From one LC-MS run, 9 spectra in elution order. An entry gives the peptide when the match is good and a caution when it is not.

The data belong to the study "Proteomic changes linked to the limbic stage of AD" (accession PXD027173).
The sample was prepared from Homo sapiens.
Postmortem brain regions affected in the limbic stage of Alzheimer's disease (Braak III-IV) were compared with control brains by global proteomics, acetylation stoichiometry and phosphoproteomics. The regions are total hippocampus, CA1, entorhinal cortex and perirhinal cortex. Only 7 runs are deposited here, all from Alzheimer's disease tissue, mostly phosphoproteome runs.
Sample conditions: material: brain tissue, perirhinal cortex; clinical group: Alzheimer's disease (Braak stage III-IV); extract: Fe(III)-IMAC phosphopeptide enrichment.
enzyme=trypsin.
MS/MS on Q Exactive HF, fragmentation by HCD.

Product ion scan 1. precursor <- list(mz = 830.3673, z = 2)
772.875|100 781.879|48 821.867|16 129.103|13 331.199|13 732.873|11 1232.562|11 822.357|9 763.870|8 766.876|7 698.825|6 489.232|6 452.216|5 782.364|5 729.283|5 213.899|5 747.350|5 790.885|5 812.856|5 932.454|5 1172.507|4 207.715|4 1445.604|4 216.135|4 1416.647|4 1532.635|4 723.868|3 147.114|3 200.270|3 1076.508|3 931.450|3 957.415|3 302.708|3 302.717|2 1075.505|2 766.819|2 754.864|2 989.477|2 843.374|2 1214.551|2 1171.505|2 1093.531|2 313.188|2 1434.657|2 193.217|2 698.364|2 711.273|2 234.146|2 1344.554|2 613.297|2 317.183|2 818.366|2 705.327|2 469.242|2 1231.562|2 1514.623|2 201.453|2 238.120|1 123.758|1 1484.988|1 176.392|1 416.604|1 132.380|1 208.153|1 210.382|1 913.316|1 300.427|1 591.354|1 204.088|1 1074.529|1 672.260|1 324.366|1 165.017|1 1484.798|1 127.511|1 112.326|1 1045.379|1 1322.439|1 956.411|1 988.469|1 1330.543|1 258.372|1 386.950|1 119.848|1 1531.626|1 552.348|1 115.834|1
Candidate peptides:
1. KSTGDSQNLGSSS[Phospho]PSK: 85%
2. KSTGDSQNLGSS[Phospho]SPSK: 10%
Localization is not certain.
Mods: phosphorylation on S13 | Chemical formula: C62H107N20O31P | Stretches of unproven order: G4-D5, S6-Q7, S12-S13
Marked peaks under the best match:
m/z 129.103: y1-H2O
m/z 147.114: y1
m/z 216.135: b2
m/z 234.146: y2
m/z 313.188: y3-H2O
m/z 317.183: b3
m/z 331.199: y3
m/z 489.232: b5
m/z 672.260: y6
m/z 711.273: y7-H2O
m/z 729.283: y7
m/z 818.366: b8
m/z 931.450: b9
m/z 956.411: y9
m/z 988.469: b10
m/z 1075.505: b11
m/z 1171.505: y11
m/z 1231.562: b13-H3PO4
m/z 1531.626: y15

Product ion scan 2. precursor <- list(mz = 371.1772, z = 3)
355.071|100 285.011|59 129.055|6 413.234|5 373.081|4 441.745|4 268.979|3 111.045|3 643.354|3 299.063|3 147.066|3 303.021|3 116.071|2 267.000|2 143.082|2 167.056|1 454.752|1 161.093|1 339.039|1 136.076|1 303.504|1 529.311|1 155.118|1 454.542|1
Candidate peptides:
1. STS[Phospho]LNERPK: 85%
Mods: phosphorylation on S3 | Chemical formula: C42H75N14O19P | Stretches of unproven order: S1-L4, E6-K9
Marked peaks:
m/z 161.093: a2
m/z 413.234: y7-H3PO4(2+)
m/z 529.311: y4
m/z 643.354: y5

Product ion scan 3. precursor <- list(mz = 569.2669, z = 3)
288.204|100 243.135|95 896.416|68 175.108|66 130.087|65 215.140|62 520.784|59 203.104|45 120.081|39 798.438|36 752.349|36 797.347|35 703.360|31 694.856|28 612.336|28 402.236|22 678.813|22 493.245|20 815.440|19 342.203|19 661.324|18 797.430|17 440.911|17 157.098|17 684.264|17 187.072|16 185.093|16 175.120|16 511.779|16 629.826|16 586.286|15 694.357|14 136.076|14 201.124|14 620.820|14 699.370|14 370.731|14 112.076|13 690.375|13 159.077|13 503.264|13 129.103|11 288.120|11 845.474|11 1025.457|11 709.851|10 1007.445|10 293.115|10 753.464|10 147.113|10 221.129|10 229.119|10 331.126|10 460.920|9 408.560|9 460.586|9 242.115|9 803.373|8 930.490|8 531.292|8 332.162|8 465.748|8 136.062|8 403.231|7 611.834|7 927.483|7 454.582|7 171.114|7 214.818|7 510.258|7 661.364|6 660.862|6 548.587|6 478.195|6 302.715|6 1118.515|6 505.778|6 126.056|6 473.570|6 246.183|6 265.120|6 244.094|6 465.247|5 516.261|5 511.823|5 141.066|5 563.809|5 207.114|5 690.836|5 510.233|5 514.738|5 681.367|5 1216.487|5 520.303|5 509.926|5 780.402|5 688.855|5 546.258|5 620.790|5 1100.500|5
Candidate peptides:
1. TTFSENLS[Phospho]SKQDIR: 50%
2. TTFSENLSS[Phospho]KQDIR: 45%
Localization is not certain.
Marked peaks under the best match:
m/z 120.081: imm. F
m/z 175.108: a2
m/z 175.120: y1
m/z 185.093: b2-H2O
m/z 203.104: b2
m/z 288.204: y2
m/z 331.126: SEN internal
m/z 332.162: b3-H2O
m/z 403.231: y3
m/z 478.195: FSEN internal
m/z 531.292: y4
m/z 629.826: y11-H3PO4(2+)
m/z 678.813: y11(2+)
m/z 703.360: y12-H3PO4(2+)
m/z 752.349: y12(2+)
m/z 815.440: y7-H3PO4

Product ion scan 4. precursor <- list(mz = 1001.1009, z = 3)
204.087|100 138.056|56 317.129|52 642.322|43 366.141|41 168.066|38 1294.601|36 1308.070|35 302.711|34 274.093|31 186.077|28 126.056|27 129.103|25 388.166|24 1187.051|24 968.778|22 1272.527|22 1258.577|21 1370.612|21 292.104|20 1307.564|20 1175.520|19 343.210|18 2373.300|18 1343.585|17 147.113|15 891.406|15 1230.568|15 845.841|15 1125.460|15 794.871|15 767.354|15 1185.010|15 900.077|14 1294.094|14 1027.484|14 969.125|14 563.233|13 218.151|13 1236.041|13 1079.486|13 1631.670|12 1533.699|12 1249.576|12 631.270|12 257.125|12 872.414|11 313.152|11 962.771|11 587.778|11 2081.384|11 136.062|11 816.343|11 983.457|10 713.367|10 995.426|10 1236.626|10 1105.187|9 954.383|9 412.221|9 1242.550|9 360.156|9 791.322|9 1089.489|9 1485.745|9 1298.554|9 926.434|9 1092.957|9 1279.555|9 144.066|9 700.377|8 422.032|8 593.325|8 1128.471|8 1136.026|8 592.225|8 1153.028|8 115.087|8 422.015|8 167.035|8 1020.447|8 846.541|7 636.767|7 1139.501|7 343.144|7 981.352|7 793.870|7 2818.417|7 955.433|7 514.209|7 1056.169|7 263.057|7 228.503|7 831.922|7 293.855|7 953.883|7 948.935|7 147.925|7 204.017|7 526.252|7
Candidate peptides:
1. MGQAGSTISNSHAQPFDFPDDNQNS[Phospho]KK: 90%
Mods: phosphorylation on S25 | Chemical formula: C122H186N37O48PS | Stretches of unproven order: M1-Q3, G5-T7, S9-A13, P15-D17, P19-K26
Marked peaks:
m/z 129.103: y1-H2O
m/z 147.113: y1
m/z 257.125: GQA internal
m/z 317.129: b3
m/z 360.156: PFD internal
m/z 388.166: b4
m/z 514.209: b6-H2O
m/z 563.233: y9(2+)
m/z 587.778: y10-H3PO4(2+)
m/z 636.767: y10(2+)
m/z 700.377: y6-H3PO4
m/z 767.354: y13-H3PO4(2+)
m/z 816.343: y13(2+)
m/z 995.426: parent-NH3(3+)
m/z 1027.484: y9-H3PO4
m/z 1079.486: y19-H3PO4(2+)
m/z 1125.460: y9
m/z 1128.471: y19(2+)
m/z 1136.026: y20-H3PO4(2+)
m/z 1185.010: y20(2+)
m/z 1242.550: b13
m/z 1258.577: y23-H3PO4(2+)
m/z 1272.527: y10
m/z 1294.094: y24-H3PO4(2+)
m/z 1294.601: y24-H3PO4(2+)+i
m/z 1298.554: y23-H2O(2+)
m/z 1307.564: y23(2+)
m/z 1308.070: y23(2+)+i
m/z 1370.612: b14
m/z 1533.699: y13-H3PO4
m/z 1631.670: y13

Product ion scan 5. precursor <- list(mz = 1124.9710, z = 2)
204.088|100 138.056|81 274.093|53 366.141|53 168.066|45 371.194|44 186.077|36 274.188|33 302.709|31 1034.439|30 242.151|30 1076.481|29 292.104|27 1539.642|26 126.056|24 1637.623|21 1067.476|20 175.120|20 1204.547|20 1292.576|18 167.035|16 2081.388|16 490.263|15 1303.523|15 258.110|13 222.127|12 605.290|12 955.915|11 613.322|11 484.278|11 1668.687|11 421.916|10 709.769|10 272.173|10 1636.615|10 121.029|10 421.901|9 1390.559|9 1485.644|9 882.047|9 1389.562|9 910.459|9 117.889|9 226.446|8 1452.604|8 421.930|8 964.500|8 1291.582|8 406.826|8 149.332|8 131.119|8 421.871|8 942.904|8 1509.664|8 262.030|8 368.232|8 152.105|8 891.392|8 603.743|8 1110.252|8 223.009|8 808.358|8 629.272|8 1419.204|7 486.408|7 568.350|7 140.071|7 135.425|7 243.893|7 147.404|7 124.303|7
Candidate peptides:
1. LQELESC[Carbamidomethyl]SGLGS[Phospho]TSDDTDVR: 40%
2. LQELESC[Carbamidomethyl]SGLGSTS[Phospho]DDTDVR: 35%
3. LQELESC[Carbamidomethyl]SGLGST[Phospho]SDDTDVR: 20%
Localization is not certain.
Marked peaks under the best match:
m/z 175.120: y1
m/z 242.151: b2
m/z 274.188: y2
m/z 371.194: b3
m/z 484.278: b4
m/z 490.263: y4
m/z 605.290: y5
m/z 613.322: b5
m/z 1034.439: y10-H3PO4
m/z 1204.547: y12-H3PO4
m/z 1291.582: y13-H3PO4
m/z 1389.562: y13
m/z 1390.559: y13+i
m/z 1636.615: y15

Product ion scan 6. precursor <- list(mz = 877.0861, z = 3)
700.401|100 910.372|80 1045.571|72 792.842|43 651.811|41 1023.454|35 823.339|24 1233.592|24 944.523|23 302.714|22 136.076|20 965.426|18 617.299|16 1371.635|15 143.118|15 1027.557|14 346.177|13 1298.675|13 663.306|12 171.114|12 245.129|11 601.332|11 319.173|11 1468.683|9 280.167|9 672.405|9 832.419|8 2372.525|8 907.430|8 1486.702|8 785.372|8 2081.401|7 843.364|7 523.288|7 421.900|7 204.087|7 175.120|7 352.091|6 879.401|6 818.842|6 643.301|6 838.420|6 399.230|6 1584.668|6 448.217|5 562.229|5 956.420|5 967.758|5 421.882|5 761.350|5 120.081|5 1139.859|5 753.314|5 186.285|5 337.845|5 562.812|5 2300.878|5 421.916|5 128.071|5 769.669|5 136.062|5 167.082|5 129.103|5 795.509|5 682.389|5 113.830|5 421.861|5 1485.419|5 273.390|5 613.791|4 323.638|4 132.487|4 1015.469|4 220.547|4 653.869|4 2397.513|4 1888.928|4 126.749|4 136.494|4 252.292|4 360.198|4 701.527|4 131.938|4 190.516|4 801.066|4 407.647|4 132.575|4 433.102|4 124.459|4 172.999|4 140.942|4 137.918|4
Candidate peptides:
1. KGVSASAVPFTPSS[Phospho]PLLSC[Carbamidomethyl]SQEGSR: 95%
Mods: phosphorylation on S14 and carbamidomethylation on C19 | Chemical formula: C108H178N31O41PS | Stretches of unproven order: K1-A7, P12-S14, P15-L16, S20-Q21, G23-S24
Marked peaks:
m/z 120.081: imm. F
m/z 143.118: AV-CO internal
m/z 171.114: AV internal
m/z 175.120: y1
m/z 245.129: PF internal
m/z 319.173: y3
m/z 346.177: PFT internal
m/z 352.091: PSS[Phospho] internal
m/z 399.230: b9(2+)
m/z 448.217: y4
m/z 523.288: b11(2+)
m/z 562.229: PSS[Phospho]PL internal
m/z 562.812: b12-H2O(2+)
m/z 601.332: b7
m/z 617.299: y11(2+)
m/z 651.811: y12-H3PO4(2+)
m/z 663.306: y6
m/z 672.405: a8
m/z 682.389: b8-H2O
m/z 700.401: b8
m/z 792.842: y14(2+)
m/z 823.339: y7
m/z 843.364: y15(2+)
m/z 910.372: y8
m/z 944.523: b10
m/z 956.420: y17-H2O(2+)
m/z 965.426: y17(2+)
m/z 1023.454: y9
m/z 1027.557: b11-H2O
m/z 1045.571: b11
m/z 1233.592: y11
m/z 1298.675: b14-H3PO4
m/z 1486.702: y14-H3PO4
m/z 1584.668: y14

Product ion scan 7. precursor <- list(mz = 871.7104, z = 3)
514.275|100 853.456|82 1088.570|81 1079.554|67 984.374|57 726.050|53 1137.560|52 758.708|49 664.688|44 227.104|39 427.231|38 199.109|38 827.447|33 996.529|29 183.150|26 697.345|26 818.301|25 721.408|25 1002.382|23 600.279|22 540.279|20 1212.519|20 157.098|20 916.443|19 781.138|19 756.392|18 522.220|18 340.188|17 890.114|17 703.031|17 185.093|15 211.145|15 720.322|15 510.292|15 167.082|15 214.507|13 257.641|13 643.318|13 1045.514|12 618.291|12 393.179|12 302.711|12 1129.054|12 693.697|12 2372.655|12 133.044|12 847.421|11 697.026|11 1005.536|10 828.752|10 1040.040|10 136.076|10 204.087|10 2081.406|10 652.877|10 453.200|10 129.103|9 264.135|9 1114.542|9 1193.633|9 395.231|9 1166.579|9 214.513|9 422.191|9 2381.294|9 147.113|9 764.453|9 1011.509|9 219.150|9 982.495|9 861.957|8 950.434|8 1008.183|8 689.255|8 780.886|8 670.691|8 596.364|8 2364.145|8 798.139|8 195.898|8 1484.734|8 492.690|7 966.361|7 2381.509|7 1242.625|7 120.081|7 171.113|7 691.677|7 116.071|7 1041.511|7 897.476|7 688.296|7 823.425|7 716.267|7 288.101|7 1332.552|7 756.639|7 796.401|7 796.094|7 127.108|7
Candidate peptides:
1. VFSS[Phospho]SQPNLC[Carbamidomethyl]C[Carbamidomethyl]SSPEPLEPGGAGR: 35%
2. VFSSS[Phospho]QPNLC[Carbamidomethyl]C[Carbamidomethyl]SSPEPLEPGGAGR: 30%
3. VFS[Phospho]SSQPNLC[Carbamidomethyl]C[Carbamidomethyl]SSPEPLEPGGAGR: 25%
Localization is not certain.
Marked peaks under the best match:
m/z 120.081: imm. F
m/z 133.044: imm. C(cam)
m/z 219.150: a2
m/z 257.641: y6(2+)
m/z 340.188: EPL internal
m/z 427.231: y9(2+)
m/z 514.275: y6
m/z 540.279: y11(2+)
m/z 618.291: b6-H3PO4
m/z 643.318: y7
m/z 716.267: b6
m/z 853.456: y9
m/z 982.495: y10
m/z 1079.554: y11
m/z 1166.579: y12

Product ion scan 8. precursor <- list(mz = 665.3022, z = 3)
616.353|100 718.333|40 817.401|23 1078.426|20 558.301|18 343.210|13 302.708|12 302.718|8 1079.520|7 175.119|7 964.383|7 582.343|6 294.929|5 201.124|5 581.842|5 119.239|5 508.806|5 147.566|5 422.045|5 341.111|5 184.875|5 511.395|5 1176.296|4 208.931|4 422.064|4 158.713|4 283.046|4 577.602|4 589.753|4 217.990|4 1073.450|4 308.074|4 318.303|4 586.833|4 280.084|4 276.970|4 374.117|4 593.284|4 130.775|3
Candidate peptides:
1. VPS[Phospho]WGLEDNVVC[Carbamidomethyl]SQPAR: 90%
Mods: phosphorylation on S3 and carbamidomethylation on C12 | Chemical formula: C82H129N24O30PS | Stretches of unproven order: V1-D8, S13-Q14, P15-A16
Marked peaks:
m/z 175.119: y1
m/z 343.210: y3
m/z 558.301: y5
m/z 718.333: y6
m/z 817.401: y7
m/z 964.383: b8
m/z 1078.426: b9
m/z 1079.520: b10-H3PO4

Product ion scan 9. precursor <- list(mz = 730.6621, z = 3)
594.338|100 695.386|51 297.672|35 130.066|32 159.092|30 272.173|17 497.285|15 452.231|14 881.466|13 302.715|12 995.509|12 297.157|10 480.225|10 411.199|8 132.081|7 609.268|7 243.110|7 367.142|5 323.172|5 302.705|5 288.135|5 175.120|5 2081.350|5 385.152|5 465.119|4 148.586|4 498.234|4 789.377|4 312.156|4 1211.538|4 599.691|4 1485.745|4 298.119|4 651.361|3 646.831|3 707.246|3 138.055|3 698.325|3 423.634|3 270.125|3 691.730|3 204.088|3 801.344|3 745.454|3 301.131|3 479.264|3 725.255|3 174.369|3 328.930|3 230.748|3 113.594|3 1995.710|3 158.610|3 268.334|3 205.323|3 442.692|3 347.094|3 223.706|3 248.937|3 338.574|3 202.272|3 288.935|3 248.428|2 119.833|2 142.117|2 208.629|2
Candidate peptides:
1. EWS[Phospho]LESSPAQNWTPPQPR: 99%
Mods: phosphorylation on S3 | Chemical formula: C94H137N26O33P | Stretches of unproven order: E1-E5, S6-Q10, P15-Q16
Marked peaks:
m/z 159.092: imm. W
m/z 175.120: y1
m/z 243.110: QN internal
m/z 272.173: y2
m/z 288.135: a2
m/z 297.157: PAQ internal
m/z 297.672: y5(2+)
m/z 298.119: b2-H2O
m/z 301.131: NW internal
m/z 323.172: PPQ internal
m/z 385.152: b3-H3PO4
m/z 411.199: PAQN internal
m/z 465.119: b3-H2O
m/z 497.285: y4
m/z 498.234: b4-H3PO4
m/z 594.338: y5
m/z 695.386: y6
m/z 698.325: PAQNWT internal
m/z 707.246: b5-H2O
m/z 725.255: b5
m/z 789.377: y14-NH3(2+)
m/z 801.344: b7-H3PO4
m/z 881.466: y7
m/z 995.509: y8
m/z 1211.538: b11-H3PO4